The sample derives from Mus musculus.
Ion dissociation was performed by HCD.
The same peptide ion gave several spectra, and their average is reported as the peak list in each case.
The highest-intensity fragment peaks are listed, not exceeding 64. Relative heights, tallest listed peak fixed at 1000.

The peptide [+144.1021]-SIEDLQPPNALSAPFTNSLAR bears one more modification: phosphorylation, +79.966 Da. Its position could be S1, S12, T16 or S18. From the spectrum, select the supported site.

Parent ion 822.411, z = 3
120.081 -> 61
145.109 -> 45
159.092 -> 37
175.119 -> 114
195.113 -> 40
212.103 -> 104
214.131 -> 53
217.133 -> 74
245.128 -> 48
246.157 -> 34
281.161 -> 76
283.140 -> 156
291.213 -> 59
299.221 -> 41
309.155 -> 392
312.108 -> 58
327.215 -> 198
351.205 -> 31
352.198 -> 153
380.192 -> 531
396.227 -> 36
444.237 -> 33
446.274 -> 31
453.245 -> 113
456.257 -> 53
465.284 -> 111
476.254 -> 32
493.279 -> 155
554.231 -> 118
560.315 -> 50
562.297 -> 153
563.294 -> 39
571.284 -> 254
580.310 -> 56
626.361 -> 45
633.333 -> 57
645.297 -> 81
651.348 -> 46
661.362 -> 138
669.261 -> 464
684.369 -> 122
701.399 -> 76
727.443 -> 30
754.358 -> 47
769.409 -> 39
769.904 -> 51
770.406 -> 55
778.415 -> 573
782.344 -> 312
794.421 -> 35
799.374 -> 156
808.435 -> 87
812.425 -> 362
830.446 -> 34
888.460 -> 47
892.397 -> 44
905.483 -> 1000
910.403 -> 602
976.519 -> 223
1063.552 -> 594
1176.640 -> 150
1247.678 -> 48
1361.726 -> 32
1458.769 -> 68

Supporting ion data: y15^2 at 778.415, b6 at 910.403 and y10 at 1063.552. Fit: S1, not S12. A fit to y8 at 905.483, b6 at 910.403 and y10 at 1063.552 is obtained with S1 and not with T16. The fragment evidence, y8 at 905.483, b6 at 910.403 and y10 at 1063.552, agrees with S1 but not with S18. Localized to S1: [+144.1021]-S[+79.9663]IEDLQPPNALSAPFTNSLAR.

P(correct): 0.99
Annotation: 175.119: y1 | 246.157: y2 | 446.274: y4 | 560.315: y5 | 661.362: y6 | 808.435: y7 | 905.483: y8 | 453.245: y8^2 | 976.519: y9 | 1063.552: y10 | 1176.640: y11 | 1247.678: y12 | 1361.726: y13 | 1458.769: y14 | 778.415: y15^2 | 312.108: b1 | 554.231: b3 | 669.261: b4 | 782.344: b5 | 910.403: b6 | 888.460: y8-NH3 | 444.237: y8-H2O^2 | 580.310: y11-NH3^2 | 769.409: y15-H2O^2 | 769.904: y15-NH3^2 | 327.215: b2-H3PO4 | 456.257: b3-H3PO4 | 571.284: b4-H3PO4 | 684.369: b5-H3PO4 | 812.425: b6-H3PO4 | 892.397: b6-H2O | 754.358: a5 | 195.113: internal-PP | 212.103: internal-PN | 217.133: internal-PF-CO | 245.128: internal-PF | 283.140: internal-PNA | 309.155: internal-PPN | 380.192: internal-PPNA | 396.227: internal-PNAL | 493.279: internal-PPNAL | 120.081: Imm-F | 145.109: tag ion | 770.406: y15-NH3^2 13C